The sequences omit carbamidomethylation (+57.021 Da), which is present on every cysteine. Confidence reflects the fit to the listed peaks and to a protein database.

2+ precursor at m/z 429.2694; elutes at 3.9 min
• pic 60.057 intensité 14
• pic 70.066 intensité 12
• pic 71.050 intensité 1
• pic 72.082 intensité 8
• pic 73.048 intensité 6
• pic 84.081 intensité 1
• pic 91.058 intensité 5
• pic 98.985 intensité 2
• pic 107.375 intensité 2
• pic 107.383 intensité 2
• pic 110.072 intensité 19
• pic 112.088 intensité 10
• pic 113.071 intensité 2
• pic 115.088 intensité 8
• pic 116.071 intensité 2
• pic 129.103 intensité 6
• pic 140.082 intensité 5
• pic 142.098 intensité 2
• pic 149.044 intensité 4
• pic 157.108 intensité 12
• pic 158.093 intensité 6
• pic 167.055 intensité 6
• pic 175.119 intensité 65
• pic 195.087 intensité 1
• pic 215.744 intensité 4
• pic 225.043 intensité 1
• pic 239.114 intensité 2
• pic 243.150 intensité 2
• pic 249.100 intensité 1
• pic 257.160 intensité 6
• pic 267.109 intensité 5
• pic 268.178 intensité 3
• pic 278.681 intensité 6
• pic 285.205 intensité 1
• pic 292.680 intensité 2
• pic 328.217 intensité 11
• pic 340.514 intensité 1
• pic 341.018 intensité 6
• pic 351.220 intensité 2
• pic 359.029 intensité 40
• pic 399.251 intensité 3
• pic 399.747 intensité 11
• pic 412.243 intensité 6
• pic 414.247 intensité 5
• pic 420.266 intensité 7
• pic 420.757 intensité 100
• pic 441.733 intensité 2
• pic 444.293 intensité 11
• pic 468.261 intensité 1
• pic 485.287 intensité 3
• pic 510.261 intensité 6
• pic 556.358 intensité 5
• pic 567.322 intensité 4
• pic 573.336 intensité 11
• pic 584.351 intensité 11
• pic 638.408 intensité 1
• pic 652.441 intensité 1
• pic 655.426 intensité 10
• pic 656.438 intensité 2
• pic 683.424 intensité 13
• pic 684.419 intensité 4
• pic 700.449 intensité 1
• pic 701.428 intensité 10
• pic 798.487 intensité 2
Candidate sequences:
- RKEAVVR: 99%
Modifications: none | Theoretical neutral mass: 856.5243 Da | Precursor error: -0.0 ppm | Backbone bonds with an ion: 6 of 6 | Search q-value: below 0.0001 | Organism: Frankia alni | Order not shown by the fragments: none
Fragment assignments:
420.76	precursor-NH3²⁺
175.12	y1
683.42	b6
157.11	y1-H2O
584.35	b5
444.29	y4
573.34	y5
701.43	y6
655.43	a6
112.09	R-NH3 immonium
72.08	V immonium
420.27	precursor-H2O²⁺
158.09	y1-NH3
257.16	y2-NH3
414.25	b3
556.36	a5
567.32	b5-NH3
268.18	b2-NH3
485.29	b4
351.22	y6²⁺
292.68	b5²⁺
243.15	b4²⁺
84.08	K-NH3 immonium
468.26	b4-NH3
285.21	b2

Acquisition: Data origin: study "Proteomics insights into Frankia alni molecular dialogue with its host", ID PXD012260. Taxonomy: Frankia alni ACN14a. The sample: strain: ACN14a. The digest was prepared with trypsin. Instrument = Q Exactive.